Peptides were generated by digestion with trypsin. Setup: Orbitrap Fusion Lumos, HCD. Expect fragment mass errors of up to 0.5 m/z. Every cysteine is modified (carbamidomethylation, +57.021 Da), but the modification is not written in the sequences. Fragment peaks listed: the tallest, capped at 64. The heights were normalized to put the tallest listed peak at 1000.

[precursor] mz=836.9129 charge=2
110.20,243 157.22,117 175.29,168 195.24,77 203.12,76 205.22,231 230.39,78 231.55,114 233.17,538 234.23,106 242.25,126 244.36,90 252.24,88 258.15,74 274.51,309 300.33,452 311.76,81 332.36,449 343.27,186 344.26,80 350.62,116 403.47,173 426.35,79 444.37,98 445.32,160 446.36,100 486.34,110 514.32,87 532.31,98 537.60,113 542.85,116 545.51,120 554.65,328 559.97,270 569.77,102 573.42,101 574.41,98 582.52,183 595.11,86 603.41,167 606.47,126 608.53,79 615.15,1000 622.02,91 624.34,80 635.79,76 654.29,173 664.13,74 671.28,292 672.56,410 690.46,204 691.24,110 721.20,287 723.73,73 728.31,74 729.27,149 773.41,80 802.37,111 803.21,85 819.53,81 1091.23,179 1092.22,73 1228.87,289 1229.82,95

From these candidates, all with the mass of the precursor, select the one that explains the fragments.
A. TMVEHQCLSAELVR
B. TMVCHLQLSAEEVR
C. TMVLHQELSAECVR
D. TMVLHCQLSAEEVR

D, namely TMVLHCQLSAEEVR.

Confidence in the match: almost certain, 99%
Fragment annotation: 110.20 -> imm(H) | 157.22 -> y1-H2O | 175.29 -> y1 | 205.22 -> a2 | 233.17 -> b2 | 274.51 -> y2 | 332.36 -> b3 | 403.47 -> y3 | 445.32 -> b4 | 514.32 -> y4-H2O | 532.31 -> y4 | 582.52 -> b5 | 603.41 -> y5 | 615.15 -> y10²⁺ | 672.56 -> y6-H2O | 690.46 -> y6 | 721.20 -> y12²⁺ | 1228.87 -> y10 | 1229.82 -> y10+i